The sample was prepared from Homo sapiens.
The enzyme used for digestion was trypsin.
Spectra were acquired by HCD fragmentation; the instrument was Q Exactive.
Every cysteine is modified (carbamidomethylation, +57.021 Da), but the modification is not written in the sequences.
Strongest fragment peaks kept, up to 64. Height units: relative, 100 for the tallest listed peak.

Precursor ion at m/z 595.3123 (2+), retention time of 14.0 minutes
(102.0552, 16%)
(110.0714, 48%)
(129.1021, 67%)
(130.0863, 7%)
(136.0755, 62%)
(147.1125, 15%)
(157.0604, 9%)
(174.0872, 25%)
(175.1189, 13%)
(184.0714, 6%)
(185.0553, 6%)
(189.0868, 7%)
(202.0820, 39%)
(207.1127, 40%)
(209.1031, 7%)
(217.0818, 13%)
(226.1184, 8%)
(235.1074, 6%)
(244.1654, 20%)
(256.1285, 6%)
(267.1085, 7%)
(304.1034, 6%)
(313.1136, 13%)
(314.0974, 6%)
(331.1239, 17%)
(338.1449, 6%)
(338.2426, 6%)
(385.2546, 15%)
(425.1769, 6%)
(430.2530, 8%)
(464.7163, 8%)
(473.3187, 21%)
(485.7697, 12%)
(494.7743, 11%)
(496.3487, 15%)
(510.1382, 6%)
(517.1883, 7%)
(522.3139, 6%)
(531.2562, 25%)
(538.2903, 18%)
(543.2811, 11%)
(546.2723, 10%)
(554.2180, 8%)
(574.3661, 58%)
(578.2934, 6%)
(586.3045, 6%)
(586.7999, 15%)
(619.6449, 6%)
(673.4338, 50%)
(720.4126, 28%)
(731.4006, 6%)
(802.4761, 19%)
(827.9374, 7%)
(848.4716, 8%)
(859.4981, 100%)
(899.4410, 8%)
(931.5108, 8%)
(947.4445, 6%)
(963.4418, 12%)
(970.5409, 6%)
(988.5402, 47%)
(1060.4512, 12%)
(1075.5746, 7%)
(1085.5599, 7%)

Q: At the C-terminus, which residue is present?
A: K (lysine).

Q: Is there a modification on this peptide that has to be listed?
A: The answer is no.

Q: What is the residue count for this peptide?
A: The peptide is 11 residues long.

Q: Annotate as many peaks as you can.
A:
ion	m/z
y1 +K	147.1125
y4 +GRL	473.3187
y5 +T	574.3661
y6 +V	673.4338
y7 +E	802.4761
y8 +G	859.4981
y8^2	430.2530
y9 +E	988.5402
y9^2	494.7743
y10 +S	1075.5746
y10^2	538.2903
b2 +NS	202.0820
b3 +E	331.1239
b5 +GE	517.1883
y1-18	129.1021
y1-17	130.0863
y9-18^2	485.7697
b2-18	184.0714
b2-17	185.0553
b3-18	313.1136
b3-17	314.0974
a2	174.0872
precursor-18^2	586.3045
precursor-17^2	586.7999
int. SE-28	189.0868
int. SE	217.0818
imm. E	102.0552

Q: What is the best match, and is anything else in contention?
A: NSEGEVTGRLK (confident, 99%)

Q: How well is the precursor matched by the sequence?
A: Against the calculated m/z of 595.3122, the error is +0.2 ppm.

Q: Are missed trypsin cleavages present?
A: 1, after R9.

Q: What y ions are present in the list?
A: y1, y4, y5, y6, y7, y8, y9 and y10.